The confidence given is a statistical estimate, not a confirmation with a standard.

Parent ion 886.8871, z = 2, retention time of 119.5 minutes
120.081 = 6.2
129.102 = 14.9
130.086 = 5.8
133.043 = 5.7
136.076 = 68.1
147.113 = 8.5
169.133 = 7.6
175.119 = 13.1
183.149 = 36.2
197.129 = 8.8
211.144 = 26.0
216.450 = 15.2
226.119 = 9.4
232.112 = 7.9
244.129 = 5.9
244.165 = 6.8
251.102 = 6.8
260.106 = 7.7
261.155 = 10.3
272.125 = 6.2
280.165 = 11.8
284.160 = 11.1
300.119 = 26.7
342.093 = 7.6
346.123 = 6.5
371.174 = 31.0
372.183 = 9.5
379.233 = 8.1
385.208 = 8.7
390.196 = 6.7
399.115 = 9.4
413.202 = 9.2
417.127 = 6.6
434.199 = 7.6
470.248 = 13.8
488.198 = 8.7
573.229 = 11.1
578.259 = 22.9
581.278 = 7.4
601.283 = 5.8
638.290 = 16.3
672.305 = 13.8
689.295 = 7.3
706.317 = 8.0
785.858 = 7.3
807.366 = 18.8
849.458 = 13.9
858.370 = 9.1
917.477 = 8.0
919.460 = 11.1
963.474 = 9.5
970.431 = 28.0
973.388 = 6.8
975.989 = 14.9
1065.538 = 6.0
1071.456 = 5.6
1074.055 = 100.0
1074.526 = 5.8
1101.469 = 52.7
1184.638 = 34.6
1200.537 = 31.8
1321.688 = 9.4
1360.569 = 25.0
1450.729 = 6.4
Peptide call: SDPLC(cam)VMYTQGMENK 0.99
Elemental formula: C73H117N19O26S3
Matched intensity: 55%
Backbone bonds with an ion: 12 of 14
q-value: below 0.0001
Protein match: Copine-5 (CPNE5, Q9HCH3)
Location: 43-57
Measured neutral mass: 1771.760 Da
Stretches of unproven order: S1-D2, G11-M12
Labelled peaks: [(136.076, "imm(Y)"), (1101.469, "y9"), (183.149, "internal PL-CO"), (1200.537, "y10"), (371.174, "internal PLC(cam)"), (970.431, "y8"), (300.119, "b3"), (211.144, "internal PL"), (1360.569, "y11"), (578.259, "y5"), (807.366, "y7"), (129.102, "y1-H2O"), (672.305, "b6"), (573.229, "b5"), (261.155, "y2"), (372.183, "y3-H2O"), (413.202, "b4"), (385.208, "a4"), (147.113, "y1"), (706.317, "y6"), (232.112, "internal C(cam)V-CO"), (260.106, "internal C(cam)V"), (785.858, "y13²⁺"), (689.295, "y6-NH3"), (390.196, "y3"), (272.125, "a3"), (244.129, "y2-NH3"), (130.086, "y1-NH3"), (601.283, "internal PLC(cam)VM"), (133.043, "imm(C(cam))")]

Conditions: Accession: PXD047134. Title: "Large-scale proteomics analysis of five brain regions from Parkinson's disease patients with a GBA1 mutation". The sample under study is from Homo sapiens. The sample: material: brain tissue; clinical group: idiopathic Parkinson's disease. Cleavage enzyme: trypsin. Instrument: Q Exactive HF (fragmentation by HCD).